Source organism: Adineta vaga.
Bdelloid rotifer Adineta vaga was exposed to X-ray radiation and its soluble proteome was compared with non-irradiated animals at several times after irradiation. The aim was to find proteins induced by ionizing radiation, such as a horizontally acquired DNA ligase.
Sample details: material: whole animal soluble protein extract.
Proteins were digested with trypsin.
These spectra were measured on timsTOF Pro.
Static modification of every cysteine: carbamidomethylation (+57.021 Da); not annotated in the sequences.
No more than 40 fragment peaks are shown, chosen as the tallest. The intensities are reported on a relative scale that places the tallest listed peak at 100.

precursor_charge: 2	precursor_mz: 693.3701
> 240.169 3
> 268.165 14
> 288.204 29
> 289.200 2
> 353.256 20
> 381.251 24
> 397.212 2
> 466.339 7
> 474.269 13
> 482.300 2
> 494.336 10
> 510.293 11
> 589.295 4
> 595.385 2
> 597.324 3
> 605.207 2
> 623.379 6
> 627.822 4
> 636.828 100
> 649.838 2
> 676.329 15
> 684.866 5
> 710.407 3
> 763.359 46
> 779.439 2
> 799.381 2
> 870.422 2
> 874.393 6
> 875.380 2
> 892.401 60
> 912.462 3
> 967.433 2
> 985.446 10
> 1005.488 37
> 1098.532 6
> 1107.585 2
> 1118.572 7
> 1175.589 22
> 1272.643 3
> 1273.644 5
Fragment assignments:
y2 +LR: 288.20
y4 +AD: 474.27
y5 +D: 589.30
y6 +S: 676.33
y7 +S: 763.36
y8 +E: 892.40
y9 +I: 1005.49
y10 +L: 1118.57
y11 +G: 1175.59
y12 +P: 1272.64
y12 2+: 636.83
b3 +IPG: 268.17
b4 +L: 381.25
b5 +I: 494.34
b6 +E: 623.38
b7 +S: 710.41
b9 +SD: 912.46
b11 +AD: 1098.53
y8-H2O: 874.39
y8-NH3: 875.38
y12-H2O 2+: 627.82
b8-H2O: 779.44
a3: 240.17
a4: 353.26
a5: 466.34
a6: 595.39
int(PGLIE): 510.29
int(PGLIES): 597.32
y12 iso1: 1273.64
Suggested sequence: IPGLIESSDADLR
How sure: 99%
Other contenders: none in contention
PTMs: none
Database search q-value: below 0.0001
Neutral mass: 1384.726 Da
Residues whose order the peaks leave open: A10-D11, L12-R13